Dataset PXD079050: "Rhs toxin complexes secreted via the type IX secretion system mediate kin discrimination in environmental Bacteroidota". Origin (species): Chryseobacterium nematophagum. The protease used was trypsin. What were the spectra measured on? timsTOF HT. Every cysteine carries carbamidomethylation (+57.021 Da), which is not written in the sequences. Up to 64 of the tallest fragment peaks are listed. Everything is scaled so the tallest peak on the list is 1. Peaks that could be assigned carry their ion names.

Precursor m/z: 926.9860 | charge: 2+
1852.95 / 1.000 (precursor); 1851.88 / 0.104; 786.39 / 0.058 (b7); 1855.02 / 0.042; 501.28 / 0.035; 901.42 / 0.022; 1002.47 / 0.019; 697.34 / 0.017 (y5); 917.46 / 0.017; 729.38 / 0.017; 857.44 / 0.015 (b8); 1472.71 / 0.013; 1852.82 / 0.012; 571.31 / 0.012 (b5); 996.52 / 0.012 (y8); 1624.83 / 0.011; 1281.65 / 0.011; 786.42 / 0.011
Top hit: KVDDLSQASLVYLMDR
Conf.: fairly confident, 90%
Also possible: -
Calculated monoisotopic mass: 1851.9400 Da
Error: +9.4 ppm
Share of listed intensity explained: 78%
Backbone bonds with an ion: 4 of 15
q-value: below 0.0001
Stretches of unproven order: K1-L5, S6-Q7, S9-V11, Y12-R16